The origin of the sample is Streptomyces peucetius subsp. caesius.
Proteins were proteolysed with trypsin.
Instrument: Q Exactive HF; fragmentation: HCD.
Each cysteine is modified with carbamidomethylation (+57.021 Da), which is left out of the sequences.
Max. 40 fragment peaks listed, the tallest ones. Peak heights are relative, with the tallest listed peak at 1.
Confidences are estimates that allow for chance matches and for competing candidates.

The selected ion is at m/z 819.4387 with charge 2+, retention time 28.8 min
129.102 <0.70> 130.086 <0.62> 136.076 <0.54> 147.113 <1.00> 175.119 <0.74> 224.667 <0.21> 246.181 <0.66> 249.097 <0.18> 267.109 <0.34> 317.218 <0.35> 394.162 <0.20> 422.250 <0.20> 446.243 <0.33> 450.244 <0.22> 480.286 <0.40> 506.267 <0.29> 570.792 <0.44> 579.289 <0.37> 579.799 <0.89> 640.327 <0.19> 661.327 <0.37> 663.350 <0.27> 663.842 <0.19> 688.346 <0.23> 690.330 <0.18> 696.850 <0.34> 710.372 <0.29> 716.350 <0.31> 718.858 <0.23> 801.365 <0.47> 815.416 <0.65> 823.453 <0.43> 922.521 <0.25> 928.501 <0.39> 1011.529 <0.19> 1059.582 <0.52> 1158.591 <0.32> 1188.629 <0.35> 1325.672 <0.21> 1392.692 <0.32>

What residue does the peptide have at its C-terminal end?
K, that is, lysine.

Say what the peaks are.
147.11,y1 +K
246.18,y2 +V
317.22,y3 +A
480.29,y4 +Y
710.37,y6 +TE
823.45,y7 +L
922.52,y8 +V
1059.58,y9 +H
1188.63,y10 +E
1325.67,y11 +H
663.35,y11++
450.24,b4
579.29,b5 +E
716.35,b6 +H
815.42,b7 +V
928.50,b8 +L
1158.59,b10 +TE
579.80,b10++
661.33,b11++ +Y
1392.69,b12 +A
696.85,b12++
129.10,y1-H2O
130.09,y1-NH3
718.86,y12-NH3++
1011.53,b9-H2O
506.27,b9-H2O++
570.79,b10-H2O++
422.25,a4
249.10,int HE-H2O
267.11,int HE
394.16,int TEY
136.08,Y immonium

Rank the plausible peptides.
IAQHEHVLTEYAVK
P(correct): 99%